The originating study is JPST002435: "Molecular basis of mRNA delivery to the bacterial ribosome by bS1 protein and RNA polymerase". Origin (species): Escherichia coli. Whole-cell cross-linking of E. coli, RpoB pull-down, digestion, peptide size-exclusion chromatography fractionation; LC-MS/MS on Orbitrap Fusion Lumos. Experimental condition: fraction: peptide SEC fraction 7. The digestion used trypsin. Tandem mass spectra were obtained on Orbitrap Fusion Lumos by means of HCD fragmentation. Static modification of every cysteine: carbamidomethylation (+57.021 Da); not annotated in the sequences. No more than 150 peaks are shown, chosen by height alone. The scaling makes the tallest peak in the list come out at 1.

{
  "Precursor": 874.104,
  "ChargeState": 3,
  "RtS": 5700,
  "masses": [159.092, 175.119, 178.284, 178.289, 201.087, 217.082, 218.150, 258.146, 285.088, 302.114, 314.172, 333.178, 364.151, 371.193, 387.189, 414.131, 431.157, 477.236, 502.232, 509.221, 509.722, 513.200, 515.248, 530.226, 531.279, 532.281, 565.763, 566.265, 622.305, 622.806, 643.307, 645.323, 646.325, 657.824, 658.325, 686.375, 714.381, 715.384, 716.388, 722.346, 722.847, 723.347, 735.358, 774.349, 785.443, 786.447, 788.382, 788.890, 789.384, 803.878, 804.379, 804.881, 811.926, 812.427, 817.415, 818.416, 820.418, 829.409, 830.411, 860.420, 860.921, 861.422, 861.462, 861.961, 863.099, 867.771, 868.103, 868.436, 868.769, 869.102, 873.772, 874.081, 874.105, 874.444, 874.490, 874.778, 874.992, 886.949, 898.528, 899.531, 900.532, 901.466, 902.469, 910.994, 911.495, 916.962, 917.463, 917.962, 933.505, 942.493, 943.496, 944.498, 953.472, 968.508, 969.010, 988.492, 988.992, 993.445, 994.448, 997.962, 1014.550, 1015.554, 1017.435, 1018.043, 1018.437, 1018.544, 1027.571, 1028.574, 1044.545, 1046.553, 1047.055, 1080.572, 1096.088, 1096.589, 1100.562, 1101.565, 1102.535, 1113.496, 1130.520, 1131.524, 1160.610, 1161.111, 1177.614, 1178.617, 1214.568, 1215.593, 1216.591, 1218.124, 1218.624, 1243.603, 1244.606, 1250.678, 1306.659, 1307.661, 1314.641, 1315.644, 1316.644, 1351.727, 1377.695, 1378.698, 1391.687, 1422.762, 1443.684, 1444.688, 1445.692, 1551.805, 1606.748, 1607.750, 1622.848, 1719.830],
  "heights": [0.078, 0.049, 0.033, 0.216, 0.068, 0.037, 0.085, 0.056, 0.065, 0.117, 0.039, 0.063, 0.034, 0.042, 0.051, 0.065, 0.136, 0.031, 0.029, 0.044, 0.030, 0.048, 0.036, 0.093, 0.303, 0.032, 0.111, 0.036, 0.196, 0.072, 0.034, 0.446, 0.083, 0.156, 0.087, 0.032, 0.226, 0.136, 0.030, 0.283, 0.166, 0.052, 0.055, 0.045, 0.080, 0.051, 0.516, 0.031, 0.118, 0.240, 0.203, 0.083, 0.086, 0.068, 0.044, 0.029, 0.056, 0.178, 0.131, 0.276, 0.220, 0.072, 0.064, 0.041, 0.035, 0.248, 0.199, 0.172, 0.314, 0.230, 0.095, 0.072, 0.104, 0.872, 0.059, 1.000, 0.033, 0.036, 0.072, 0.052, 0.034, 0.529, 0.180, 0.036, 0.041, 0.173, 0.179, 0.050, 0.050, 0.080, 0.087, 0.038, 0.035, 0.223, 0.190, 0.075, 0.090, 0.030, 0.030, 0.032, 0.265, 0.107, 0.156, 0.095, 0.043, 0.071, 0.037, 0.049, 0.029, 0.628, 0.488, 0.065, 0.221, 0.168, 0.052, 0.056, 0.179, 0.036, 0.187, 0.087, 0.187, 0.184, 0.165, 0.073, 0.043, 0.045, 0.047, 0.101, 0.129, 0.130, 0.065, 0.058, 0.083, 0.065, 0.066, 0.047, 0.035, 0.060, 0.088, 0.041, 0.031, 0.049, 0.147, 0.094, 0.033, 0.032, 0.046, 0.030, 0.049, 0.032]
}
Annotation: {"218.150": "y2", "258.146": "b3", "314.172": "int LAE", "333.178": "y3", "364.151": "int AEY", "371.193": "int LE(+14.02)N", "387.189": "b4", "477.236": "int LAEY", "515.248": "b5", "531.279": "y5", "532.281": "y5 13C", "643.307": "b6", "645.323": "y6", "646.325": "y6 13C", "774.349": "b7", "788.382": "y7", "789.384": "y7 13C", "874.105": "precursor(3+)", "901.466": "y8", "902.469": "y8 13C", "1014.550": "y9", "1015.554": "y9 13C", "1017.435": "b9", "1018.437": "b9 13C", "1113.496": "b10-NH3", "1130.520": "b10", "1131.524": "b10 13C", "1177.614": "y10", "1178.617": "y10 13C", "1243.603": "b11", "1244.606": "b11 13C", "1306.659": "y11", "1307.661": "y11 13C", "1314.641": "b12", "1315.644": "b12 13C", "1316.644": "b12 13C2", "1377.695": "y12", "1378.698": "y12 13C", "1443.684": "b13", "1444.688": "b13 13C", "1445.692": "b13 13C2", "1606.748": "b14", "1607.750": "b14 13C", "1719.830": "b15"}
Possible sequences:
1. SAVEQQMNELLAEYLLE(+14.02)NPTDAK, probability 90%
Chemical formula: C113H182N28O41S; Monoisotopic mass: 2619.2738 Da; Intensity explained: 28%; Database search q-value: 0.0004; Species: Escherichia coli; Observed mass: 2619.290 Da